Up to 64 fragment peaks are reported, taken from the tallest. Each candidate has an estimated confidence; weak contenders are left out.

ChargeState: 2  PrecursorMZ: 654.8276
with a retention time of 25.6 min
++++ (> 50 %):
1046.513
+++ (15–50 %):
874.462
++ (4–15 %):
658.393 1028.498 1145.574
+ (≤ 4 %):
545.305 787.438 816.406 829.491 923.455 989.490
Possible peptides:
#1 YVGDSELQLER [0.99]
Mods: none | Theoretical neutral mass: 1307.6357 Da | Precursor error: +3.7 ppm | Explained intensity: 94% | Bond coverage: 7 of 10 | Neutral mass: 1307.641 Da | Residues the ladder does not order: Q8-R11
Annotation:
- 545.305: y4
- 658.393: y5
- 787.438: y6
- 874.462: y7
- 989.490: y8
- 1028.498: y9-H2O
- 1046.513: y9
- 1145.574: y10

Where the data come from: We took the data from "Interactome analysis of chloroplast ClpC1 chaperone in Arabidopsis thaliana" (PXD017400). Organism of origin: Arabidopsis thaliana. Conditions of this sample: material: rosette leaf, StrepTactin affinity eluate. Protein digestion was performed with trypsin. Instrument of acquisition: Q Exactive.